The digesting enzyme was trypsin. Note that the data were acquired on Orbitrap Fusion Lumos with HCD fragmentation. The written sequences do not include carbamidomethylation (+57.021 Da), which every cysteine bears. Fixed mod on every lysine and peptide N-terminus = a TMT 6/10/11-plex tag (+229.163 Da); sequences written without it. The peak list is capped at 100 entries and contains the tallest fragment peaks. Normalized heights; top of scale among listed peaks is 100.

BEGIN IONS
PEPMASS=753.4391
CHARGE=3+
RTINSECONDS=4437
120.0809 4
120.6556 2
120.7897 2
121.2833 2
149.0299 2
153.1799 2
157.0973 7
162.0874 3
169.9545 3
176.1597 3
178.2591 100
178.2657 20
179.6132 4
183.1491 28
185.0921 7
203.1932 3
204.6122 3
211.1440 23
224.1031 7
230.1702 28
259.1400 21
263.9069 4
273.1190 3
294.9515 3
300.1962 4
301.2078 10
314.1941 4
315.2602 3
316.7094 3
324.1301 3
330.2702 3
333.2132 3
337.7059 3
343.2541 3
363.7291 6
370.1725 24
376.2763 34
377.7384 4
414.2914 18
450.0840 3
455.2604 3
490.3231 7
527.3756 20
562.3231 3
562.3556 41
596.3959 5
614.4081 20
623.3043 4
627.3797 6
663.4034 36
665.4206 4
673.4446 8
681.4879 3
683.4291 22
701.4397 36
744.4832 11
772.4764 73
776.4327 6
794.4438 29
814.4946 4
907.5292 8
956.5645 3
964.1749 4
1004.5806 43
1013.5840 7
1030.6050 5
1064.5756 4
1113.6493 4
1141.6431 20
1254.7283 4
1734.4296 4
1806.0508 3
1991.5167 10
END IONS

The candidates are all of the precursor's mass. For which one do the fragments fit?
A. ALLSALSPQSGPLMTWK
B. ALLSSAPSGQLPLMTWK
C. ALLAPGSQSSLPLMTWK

Chosen: B (ALLSSAPSGQLPLMTWK). Matched b and y ions stand at 11 for A, 16 for B and 11 for C.

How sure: confident
Annotation: 376.2763 (y1) | 562.3556 (y2) | 663.4034 (y3) | 794.4438 (y4) | 907.5292 (y5) | 1004.5806 (y6) | 301.2078 (b1) | 414.2914 (b2) | 527.3756 (b3) | 614.4081 (b4) | 701.4397 (b5) | 772.4764 (b6) | 956.5645 (b8) | 1013.5840 (b9) | 1141.6431 (b10) | 1254.7283 (b11) | 776.4327 (y4-H2O) | 596.3959 (b4-H2O) | 683.4291 (b5-H2O) | 673.4446 (a5) | 744.4832 (a6) | 1113.6493 (a10) | 157.0973 (PS-CO internal) | 183.1491 (LP-CO internal) | 185.0921 (PS internal) | 211.1440 (LP internal) | 273.1190 (SGQ internal) | 370.1725 (PSGQ internal) | 230.1702 (cleaved tag)